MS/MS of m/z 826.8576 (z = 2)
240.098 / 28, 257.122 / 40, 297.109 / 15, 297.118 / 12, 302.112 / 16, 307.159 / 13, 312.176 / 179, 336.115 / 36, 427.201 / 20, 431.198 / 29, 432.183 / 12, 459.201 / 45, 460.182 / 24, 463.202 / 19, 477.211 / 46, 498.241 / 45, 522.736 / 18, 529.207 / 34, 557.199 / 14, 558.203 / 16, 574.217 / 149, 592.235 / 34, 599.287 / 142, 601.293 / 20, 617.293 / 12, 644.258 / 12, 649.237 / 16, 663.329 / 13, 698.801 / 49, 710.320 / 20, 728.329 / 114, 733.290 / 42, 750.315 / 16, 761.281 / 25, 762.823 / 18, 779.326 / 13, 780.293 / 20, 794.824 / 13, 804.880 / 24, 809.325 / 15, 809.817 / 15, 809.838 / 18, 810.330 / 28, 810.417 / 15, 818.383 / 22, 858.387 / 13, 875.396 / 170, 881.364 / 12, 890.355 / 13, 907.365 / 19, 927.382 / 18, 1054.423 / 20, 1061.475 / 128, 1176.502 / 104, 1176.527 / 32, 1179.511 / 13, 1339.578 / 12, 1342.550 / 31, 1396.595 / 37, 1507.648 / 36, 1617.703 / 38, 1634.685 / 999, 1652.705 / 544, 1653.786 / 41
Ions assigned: 240.098 [b2-NH3]; 257.122 [b2]; 297.118 [b3-NH3]; 302.112 [int DW]; 312.176 [y2]; 336.115 [int GYD]; 427.201 [y3]; 459.201 [b4-H2O]; 460.182 [b4-NH3]; 477.211 [b4]; 498.241 [y4]; 522.736 [y8-NH3^2]; 574.217 [b5-H2O]; 592.235 [b5]; 599.287 [y5]; 698.801 [y11^2]; 710.320 [y6-H2O]; 728.329 [y6]; 761.281 [b6-NH3]; 762.823 [y12^2]; 875.396 [y7]; 907.365 [b7-H2O]; 1054.423 [b8]; 1061.475 [y8]; 1176.502 [y9]; 1339.578 [y10]; 1396.595 [y11]; 1652.705 [parent]
Peptide: QQGYDWFETADHR - confident, 99%
Modifications: none
Molecular formula: C73H97N21O24
Calculated monoisotopic mass: 1651.7015 Da
Intensity explained: 55%
Cleavages seen: 11 of 12
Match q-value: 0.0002
Termini: one end was not made by the enzyme
Residues the ladder does not order: H12-R13

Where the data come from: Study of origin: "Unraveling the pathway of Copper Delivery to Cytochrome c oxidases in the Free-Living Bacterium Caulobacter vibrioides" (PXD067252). Sample organism: Caulobacter vibrioides NA1000. Conditions of this sample: strain: NA1000; material: whole cells. Enzymatic digestion was performed using trypsin. MS instrument: timsTOF Pro.